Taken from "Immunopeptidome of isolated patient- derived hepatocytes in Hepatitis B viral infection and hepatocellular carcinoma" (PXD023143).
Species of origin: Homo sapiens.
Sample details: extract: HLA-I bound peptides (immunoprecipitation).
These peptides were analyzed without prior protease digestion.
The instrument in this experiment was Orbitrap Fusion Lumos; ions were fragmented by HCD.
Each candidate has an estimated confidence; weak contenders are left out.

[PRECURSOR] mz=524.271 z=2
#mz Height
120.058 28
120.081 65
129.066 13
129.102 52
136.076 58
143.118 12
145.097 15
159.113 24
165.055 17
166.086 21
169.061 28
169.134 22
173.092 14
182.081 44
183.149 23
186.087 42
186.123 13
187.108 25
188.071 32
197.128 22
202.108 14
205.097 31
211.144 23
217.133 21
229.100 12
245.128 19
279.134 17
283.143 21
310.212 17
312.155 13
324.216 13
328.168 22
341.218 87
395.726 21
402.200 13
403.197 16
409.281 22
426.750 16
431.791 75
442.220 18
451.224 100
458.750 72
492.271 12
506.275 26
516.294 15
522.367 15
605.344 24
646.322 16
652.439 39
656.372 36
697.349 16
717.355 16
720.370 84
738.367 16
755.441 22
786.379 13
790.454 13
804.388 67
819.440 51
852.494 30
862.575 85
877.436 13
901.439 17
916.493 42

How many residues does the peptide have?
Residues: 9.

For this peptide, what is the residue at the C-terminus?
It is leucine or isoleucine (L/I).

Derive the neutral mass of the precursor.
1046.527 Da, where the mass equals 2 times (m/z − 1.00728).

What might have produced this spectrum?
MPVDVAM[Oxidation]RL 0.99

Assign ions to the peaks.
229.100 -> b2, 245.128 -> y4-NH3^2+, 328.168 -> b3, 426.750 -> y8-CH4SO^2+, 458.750 -> y8^2+, 492.271 -> precursor-CH4SO^2+, 506.275 -> y4, 605.344 -> y5, 656.372 -> y6-CH4SO, 720.370 -> y6, 755.441 -> y7-CH4SO, 819.440 -> y7, 852.494 -> y8-CH4SO, 916.493 -> y8
Likely co-fragmented peptide: FPSAKDPTW (2+, m/z 524.76): 205.097 -> y1, 403.197 -> b4, 646.322 -> b6, 717.355 -> y6, 804.388 -> y7, 901.439 -> y8